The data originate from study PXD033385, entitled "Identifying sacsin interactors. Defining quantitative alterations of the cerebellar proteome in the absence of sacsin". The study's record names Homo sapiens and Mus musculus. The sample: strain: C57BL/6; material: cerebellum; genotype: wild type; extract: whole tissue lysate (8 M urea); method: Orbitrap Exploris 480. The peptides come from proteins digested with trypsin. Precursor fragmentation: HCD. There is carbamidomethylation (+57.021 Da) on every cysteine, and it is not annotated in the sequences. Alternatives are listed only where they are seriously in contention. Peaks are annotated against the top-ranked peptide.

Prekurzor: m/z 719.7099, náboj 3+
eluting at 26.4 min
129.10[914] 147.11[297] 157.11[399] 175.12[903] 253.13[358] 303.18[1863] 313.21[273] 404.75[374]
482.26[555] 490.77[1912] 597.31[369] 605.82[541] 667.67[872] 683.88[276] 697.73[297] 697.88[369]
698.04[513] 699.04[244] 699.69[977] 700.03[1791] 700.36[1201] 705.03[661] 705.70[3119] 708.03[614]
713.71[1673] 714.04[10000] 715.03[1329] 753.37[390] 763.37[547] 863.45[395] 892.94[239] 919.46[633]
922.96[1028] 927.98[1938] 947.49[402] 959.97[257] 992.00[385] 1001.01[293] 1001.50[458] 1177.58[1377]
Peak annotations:
157.11	b2++
175.12	y1
303.18	y2
313.21	b2
404.75	b6++
482.26	b8-NH3++
490.77	b8++
597.31	b10-NH3++
605.82	b10++
667.67	y17+++
697.88	b12++
713.71	prec-H2O+++
714.04	prec-NH3+++
753.37	y13++
763.37	y6
863.45	b15++
919.46	b16-NH3++
922.96	y16++
927.98	b16++
947.49	y8
992.00	b17++
1001.01	y17++
1177.58	y10
Leading candidate: RRPLERGDTELAPSFEQR - 0.99
Modified residues: none
Elemental formula: C91H149N31O30
Theoretical neutral mass: 2156.1087 Da
Precursor mass error: -0.4 ppm
Explained intensity: 67%
Bond coverage: 10 of 17
Species: Mus musculus
Precursor neutral mass: 2156.108 Da
Order taken from the database: P3-E5, G7-D8, T9-E10, L11-A12, P13-F15